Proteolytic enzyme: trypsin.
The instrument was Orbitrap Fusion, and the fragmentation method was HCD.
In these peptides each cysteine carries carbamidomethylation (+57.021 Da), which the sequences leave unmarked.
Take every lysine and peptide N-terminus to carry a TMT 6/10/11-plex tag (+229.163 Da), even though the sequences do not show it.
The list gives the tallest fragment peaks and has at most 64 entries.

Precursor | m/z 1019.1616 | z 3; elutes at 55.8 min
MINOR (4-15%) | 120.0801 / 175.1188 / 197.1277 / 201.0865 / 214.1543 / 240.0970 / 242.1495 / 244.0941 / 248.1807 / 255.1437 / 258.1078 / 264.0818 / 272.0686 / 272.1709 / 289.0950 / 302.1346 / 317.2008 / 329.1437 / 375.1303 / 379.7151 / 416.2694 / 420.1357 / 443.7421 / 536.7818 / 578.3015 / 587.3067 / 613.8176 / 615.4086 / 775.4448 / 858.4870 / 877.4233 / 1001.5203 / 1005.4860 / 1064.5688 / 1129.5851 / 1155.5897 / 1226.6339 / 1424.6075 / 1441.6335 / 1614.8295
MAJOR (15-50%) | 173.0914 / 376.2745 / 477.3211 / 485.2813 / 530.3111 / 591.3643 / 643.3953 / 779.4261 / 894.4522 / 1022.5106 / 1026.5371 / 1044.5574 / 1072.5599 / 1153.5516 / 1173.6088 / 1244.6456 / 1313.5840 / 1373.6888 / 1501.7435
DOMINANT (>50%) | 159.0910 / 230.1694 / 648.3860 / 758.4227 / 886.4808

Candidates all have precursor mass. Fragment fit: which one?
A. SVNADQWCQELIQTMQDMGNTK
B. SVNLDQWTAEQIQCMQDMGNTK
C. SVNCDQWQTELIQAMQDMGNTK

Best fit: B
Matches (b and y ions) = 11 for A, 22 for B and 11 for C.

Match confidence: almost certain, 99%
Ion assignments:
886.4808  b6
758.4227  b5
159.0910  imm. W
648.3860  y4
230.1694  intact tag
779.4261  y5
376.2745  y1
1072.5599  b7
894.4522  y6
1173.6088  b8
477.3211  y2
530.3111  b3
1022.5106  y7
1044.5574  a7
1373.6888  b10
643.3953  b4
1313.5840  y9
1153.5516  y8
591.3643  y3
1501.7435  b11
173.0914  internal-TA
1244.6456  b9
1441.6335  y10
201.0865  internal-AE
1155.5897  b8-H2O
1005.4860  y7-NH3
240.0970  internal-EQ-H2O
1424.6075  y10-NH3
258.1078  internal-EQ
416.2694  b2
858.4870  a6
242.1495  internal-QI
329.1437  internal-AEQ
244.0941  internal-DQ
317.2008  b1
375.1303  internal-MQD
420.1357  internal-QCM
289.0950  internal-QC
1226.6339  b9-H2O
877.4233  y6-NH3
302.1346  internal-TAE
214.1543  internal-QI-CO
1614.8295  b12